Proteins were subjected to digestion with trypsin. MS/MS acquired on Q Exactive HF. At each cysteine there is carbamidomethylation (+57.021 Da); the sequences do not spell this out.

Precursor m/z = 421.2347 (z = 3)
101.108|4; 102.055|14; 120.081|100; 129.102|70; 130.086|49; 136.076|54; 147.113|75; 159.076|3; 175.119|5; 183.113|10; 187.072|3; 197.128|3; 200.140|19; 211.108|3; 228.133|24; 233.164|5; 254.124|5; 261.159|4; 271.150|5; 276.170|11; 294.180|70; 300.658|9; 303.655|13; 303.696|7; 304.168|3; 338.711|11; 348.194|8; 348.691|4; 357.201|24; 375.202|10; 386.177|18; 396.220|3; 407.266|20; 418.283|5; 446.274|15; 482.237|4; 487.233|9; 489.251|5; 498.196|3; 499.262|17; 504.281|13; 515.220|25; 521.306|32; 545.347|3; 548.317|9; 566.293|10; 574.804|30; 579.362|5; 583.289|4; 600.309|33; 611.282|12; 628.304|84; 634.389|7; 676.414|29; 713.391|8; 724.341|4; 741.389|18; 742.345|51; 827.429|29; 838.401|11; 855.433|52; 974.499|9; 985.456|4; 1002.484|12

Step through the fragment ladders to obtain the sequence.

The precursor ion at m/z 421.2347 carries charge 3+, so its neutral mass is 1260.682 Da.

y series read C-terminus first; origin at water plus a proton (19.018):
y1 147.113: +128.095 = K
y2 294.180: +147.067 = F
y3 407.266: +113.086 = L/I
y4 521.306: +114.040 = N
y5 634.389: +113.083 = L/I
From the final y ion to the whole peptide (MH+): 627.30 = residues not identified by this step

The b-ion series, read from the N-terminus, with a start of 1.007 (one proton):
b2 228.133: +227.126 = a gap that fits A + R, or L/I + N, or Q + V (order open)
b4 499.262: +271.129 = a gap that fits D + R (order open)
b5 628.304: +129.042 = E
b6 741.389: +113.085 = L/I
b7 855.433: +114.044 = N
Whole peptide (MH+, less water) minus the last b ion: 388.25 = residues not identified by this step

These steps get as far as (227.126 Da)(271.129 Da)ELNLFK, leaving the gaps open. L is written for L/I.

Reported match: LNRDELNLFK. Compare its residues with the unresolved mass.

227.126 Da is LN, whose residues add up to 227.127.
271.129 Da is RD, whose residues add up to 271.128.
Whole peptide: calculated 1260.683 Da, measured 1260.682.

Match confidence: very strong
Marked peaks:
m/z 101.11: imm K
m/z 102.06: imm E
m/z 120.08: imm F
m/z 129.10: y1-H2O
m/z 130.09: y1-NH3
m/z 147.11: y1
m/z 200.14: a2
m/z 211.11: b2-NH3
m/z 228.13: b2
m/z 261.16: y4++
m/z 271.15: NR internal
m/z 276.17: y2-H2O
m/z 294.18: y2
m/z 375.20: NLF internal
m/z 386.18: NRD internal
m/z 407.27: y3
m/z 482.24: b4-NH3
m/z 499.26: b4
m/z 504.28: y4-NH3
m/z 515.22: NRDE internal
m/z 521.31: y4
m/z 566.29: y9-NH3++
m/z 574.80: y9++
m/z 600.31: a5
m/z 611.28: b5-NH3
m/z 628.30: b5
m/z 634.39: y5
m/z 713.39: a6
m/z 741.39: b6
m/z 838.40: b7-NH3
m/z 855.43: b7
Likely interfering peptide: KGLFVYGEDPYLRK [z=4] - b4 446.27, b5 545.35, y4 579.36, y5 676.41